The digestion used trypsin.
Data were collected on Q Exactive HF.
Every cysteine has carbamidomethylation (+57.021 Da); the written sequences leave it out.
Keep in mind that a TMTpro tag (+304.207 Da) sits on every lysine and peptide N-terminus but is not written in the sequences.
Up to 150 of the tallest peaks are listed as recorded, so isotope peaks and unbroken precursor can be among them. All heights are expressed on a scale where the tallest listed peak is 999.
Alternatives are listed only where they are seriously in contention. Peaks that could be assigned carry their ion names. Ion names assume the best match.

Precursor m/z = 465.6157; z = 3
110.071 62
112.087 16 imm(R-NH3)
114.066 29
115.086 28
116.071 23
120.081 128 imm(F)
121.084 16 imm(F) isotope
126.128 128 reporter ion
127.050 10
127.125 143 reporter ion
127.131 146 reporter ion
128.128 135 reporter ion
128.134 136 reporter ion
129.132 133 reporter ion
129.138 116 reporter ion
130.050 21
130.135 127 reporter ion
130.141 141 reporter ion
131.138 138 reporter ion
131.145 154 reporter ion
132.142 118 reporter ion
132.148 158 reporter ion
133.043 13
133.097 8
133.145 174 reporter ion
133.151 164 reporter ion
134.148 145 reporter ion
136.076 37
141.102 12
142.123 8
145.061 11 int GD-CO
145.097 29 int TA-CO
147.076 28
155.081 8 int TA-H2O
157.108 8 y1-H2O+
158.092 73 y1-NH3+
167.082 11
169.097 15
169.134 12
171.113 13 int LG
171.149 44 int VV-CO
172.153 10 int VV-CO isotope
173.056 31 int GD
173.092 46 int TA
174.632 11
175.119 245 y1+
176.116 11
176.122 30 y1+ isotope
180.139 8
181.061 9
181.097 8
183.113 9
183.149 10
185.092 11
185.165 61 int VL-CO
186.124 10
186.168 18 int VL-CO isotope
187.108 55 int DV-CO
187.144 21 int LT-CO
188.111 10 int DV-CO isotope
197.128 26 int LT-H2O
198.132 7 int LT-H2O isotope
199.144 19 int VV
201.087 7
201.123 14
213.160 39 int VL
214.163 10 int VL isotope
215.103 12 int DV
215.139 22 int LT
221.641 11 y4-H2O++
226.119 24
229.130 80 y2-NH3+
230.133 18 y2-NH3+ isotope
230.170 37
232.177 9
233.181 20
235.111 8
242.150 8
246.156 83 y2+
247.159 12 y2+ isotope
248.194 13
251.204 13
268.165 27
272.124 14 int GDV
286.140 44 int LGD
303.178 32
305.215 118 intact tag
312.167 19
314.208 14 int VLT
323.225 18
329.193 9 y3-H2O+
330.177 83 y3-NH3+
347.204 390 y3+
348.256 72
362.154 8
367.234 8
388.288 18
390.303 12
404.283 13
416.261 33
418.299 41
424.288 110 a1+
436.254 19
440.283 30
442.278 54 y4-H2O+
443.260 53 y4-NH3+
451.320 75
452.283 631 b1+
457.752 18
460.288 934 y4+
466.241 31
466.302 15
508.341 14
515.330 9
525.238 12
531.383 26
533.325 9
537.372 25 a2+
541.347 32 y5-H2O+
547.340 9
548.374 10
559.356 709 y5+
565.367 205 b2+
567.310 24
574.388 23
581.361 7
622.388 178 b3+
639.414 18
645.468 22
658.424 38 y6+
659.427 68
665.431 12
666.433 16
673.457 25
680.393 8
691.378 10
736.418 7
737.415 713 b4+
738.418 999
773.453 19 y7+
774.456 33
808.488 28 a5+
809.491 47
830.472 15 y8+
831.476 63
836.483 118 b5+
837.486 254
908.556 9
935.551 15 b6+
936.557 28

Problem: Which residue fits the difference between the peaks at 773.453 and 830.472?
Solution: The observed gap, 57.019, agrees with the residue mass of glycine (G), 57.021.

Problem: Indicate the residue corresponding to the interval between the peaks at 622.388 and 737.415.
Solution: The step is 115.027; aspartate (D) has residue mass 115.027 and matches it.

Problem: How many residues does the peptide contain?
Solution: Peptide length = 10 residues.

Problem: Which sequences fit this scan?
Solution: FLGDVVLTAR
Probability: 0.99
Could also be: none found